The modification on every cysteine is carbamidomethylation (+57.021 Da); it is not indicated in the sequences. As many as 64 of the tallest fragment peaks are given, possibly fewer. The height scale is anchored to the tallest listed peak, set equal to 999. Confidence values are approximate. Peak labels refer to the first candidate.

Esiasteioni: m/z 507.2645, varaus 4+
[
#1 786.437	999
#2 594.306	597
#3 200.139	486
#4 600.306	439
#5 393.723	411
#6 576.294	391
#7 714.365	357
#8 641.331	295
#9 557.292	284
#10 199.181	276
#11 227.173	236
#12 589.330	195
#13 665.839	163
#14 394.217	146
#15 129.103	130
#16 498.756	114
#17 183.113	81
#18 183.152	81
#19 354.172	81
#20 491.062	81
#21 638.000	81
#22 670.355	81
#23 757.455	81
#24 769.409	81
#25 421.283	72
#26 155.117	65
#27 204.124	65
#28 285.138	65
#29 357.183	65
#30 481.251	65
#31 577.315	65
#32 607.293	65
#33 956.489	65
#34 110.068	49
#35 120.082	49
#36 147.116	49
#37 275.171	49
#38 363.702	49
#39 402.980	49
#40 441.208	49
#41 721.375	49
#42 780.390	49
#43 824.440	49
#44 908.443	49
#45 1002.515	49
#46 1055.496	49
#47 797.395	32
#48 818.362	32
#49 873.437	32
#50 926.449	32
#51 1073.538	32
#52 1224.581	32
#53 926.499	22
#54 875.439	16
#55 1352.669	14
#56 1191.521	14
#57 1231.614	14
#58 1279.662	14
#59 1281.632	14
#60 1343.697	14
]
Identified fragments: 120.082: Imm-F, 129.103: y1-H2O, 200.139: a2, 275.171: y3, 363.702: y8²⁺, 557.292: y16³⁺, 589.330: y7, 600.306: y17³⁺, 638.000: y18³⁺, 665.839: y13²⁺, 714.365: y14²⁺, 769.409: y15-H2O²⁺, 780.390: b7-NH3, 956.489: y18²⁺
Top hit: NLENKPTNLEFHGGSLAGK
Chance of being right: 0.99
Competing matches: none
PTMs: none

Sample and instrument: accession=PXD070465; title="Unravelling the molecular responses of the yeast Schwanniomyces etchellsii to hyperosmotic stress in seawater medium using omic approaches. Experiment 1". Conditions of this sample: organism: Schwanniomyces etchellsii; strain: CECT 11406; material: yeast cells. Enzyme: trypsin. Run on TripleTOF 6600+.